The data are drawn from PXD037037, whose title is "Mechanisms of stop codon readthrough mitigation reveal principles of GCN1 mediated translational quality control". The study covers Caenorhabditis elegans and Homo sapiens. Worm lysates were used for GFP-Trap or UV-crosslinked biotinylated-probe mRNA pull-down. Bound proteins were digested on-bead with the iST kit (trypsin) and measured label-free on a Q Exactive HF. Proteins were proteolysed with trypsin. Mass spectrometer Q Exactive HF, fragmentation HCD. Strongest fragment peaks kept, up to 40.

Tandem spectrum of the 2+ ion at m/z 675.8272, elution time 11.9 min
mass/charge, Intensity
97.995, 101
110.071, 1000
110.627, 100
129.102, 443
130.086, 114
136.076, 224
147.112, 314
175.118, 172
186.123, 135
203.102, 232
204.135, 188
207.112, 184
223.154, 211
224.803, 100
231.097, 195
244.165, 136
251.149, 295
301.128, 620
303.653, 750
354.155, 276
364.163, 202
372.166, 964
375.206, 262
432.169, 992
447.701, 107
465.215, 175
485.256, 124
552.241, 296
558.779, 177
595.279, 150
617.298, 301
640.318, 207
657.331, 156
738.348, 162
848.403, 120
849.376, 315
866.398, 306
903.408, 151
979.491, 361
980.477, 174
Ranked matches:
1) AYHLQK(+58.01)STC(+57.02)GK [0.75]
2) something else [0.25]
Identified fragments:
  110.071 immonium H
  129.102 y1-H2O
  130.086 y1-NH3
  136.076 immonium Y
  147.112 y1
  186.123 y2-H2O
  204.135 y2
  207.112 a2
  223.154 internal-HL-CO
  251.149 internal-HL
  354.155 b3-H2O
  364.163 y3
  372.166 b3
  465.215 y4
  485.256 b4
  552.241 y5
  558.779 y9 2+
  640.318 y10 2+
  738.348 y6
  848.403 y7-H2O
  849.376 y7-NH3
  866.398 y7
  979.491 y8